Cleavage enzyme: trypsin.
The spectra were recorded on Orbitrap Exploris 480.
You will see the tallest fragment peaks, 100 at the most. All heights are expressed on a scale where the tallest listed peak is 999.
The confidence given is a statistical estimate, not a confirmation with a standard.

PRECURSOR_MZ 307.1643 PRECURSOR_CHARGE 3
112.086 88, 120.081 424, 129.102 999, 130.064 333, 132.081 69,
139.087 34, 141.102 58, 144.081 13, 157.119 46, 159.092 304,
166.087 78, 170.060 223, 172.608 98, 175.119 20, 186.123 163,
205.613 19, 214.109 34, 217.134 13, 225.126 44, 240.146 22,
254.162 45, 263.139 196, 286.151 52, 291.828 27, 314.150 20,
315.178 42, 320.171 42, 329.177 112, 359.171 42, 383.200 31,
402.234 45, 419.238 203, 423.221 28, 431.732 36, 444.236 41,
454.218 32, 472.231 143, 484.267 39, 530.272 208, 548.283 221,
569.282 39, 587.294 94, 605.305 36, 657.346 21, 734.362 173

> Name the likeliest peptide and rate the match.
GKWERPF, probability 0.99

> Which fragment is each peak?
112.086,imm. R-NH3
120.081,imm. F
159.092,imm. W
166.087,y(1)
186.123,b(2)
254.162,int(RP)
263.139,y(2)
286.151,int(ER)
320.171,b(5)-H2O++
329.177,b(5)++
359.171,y(5)-NH3++
419.238,y(3)
423.221,y(6)-NH3++
431.732,y(6)++
454.218,int(WER-H2O)
472.231,int(WER)
530.272,y(4)-H2O
548.283,y(4)
569.282,int(WERP)
657.346,b(5)
734.362,y(5)

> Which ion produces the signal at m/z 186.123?
Ion b(2) is the peak at m/z 186.123: the first 2 residues (GK), charge 1+.

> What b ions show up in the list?
b2 and b5.